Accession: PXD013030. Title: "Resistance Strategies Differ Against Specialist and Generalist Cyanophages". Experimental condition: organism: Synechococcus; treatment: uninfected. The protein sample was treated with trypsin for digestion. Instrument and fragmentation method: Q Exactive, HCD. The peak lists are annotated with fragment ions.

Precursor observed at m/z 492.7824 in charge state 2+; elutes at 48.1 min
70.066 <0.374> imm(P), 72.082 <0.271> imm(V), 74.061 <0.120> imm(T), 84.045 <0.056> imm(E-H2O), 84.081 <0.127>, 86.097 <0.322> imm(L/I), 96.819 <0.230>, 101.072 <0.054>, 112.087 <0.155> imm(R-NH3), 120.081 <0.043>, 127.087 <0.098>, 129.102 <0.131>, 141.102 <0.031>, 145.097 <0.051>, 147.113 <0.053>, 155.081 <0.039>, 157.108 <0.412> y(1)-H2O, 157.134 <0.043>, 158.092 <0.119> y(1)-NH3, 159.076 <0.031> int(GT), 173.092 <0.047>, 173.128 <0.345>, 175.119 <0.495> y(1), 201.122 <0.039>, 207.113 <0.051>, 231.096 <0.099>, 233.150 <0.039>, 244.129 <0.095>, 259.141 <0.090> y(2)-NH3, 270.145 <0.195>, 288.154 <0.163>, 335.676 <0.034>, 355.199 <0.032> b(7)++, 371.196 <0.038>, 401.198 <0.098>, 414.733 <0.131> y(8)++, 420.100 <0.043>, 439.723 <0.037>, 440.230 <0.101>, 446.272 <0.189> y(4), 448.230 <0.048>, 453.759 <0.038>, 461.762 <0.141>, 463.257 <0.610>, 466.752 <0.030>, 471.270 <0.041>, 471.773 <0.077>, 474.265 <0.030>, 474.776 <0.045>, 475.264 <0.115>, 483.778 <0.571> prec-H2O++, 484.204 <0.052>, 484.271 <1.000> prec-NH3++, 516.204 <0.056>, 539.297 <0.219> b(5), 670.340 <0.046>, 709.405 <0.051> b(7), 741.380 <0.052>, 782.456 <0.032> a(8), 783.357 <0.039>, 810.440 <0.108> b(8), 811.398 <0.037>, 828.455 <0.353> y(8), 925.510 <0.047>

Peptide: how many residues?
9 residues in total.

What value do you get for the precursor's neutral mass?
That works out to 983.550 Da: (m/z − 1.00728) × 2.

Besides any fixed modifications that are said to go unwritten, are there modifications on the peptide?
No modification to report.

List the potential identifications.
{"RPVGELGTR": "probable, 85%"}